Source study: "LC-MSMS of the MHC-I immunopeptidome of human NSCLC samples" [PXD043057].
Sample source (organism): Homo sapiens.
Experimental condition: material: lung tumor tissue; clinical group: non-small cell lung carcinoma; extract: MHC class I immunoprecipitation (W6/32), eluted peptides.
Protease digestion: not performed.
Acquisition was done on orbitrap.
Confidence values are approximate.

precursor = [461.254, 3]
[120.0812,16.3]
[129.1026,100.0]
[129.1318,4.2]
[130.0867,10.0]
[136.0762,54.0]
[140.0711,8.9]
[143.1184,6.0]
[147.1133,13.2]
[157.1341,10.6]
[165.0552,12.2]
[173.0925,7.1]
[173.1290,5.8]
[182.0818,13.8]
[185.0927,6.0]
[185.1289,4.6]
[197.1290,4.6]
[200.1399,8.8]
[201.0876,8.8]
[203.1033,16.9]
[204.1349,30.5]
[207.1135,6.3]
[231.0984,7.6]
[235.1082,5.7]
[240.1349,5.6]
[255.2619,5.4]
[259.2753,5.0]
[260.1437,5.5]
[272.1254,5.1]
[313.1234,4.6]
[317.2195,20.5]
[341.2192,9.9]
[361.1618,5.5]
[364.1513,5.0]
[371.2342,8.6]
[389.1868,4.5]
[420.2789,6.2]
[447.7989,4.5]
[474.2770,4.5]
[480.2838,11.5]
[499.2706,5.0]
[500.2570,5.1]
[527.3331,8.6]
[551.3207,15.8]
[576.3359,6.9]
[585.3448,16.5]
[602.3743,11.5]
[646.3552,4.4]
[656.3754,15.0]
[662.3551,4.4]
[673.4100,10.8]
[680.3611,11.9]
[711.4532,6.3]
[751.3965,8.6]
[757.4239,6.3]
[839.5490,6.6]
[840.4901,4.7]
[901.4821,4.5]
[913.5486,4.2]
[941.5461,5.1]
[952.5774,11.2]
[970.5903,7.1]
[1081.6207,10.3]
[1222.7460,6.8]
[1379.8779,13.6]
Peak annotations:
- y1 +Y, 182.0818
- y2 +M, 313.1234
- y9^2, 576.3359
- b2 +TE, 231.0984
- b6, 757.4239
- b8 +LA, 941.5461
- a2, 203.1033
- a8, 913.5486
- imm Y, 136.0762
Proposed peptide: TEIREKLAKMY [99%]
Elemental formula: C61H104N16O18S; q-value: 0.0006; From protein: Small ribosomal subunit protein eS24 (RPS24, P62847); Observed mass: 1380.740 Da; Order taken from the database: T1-E2, I3-K6, L7-A8
Likely also present: KMKEIAEAYLGK (3+), giving y1 147.1133, y2 204.1349, b2 260.1437, y3 317.2195, y4 480.2838, y5 551.3207, y6 680.3611, y7 751.3965, b8 901.4821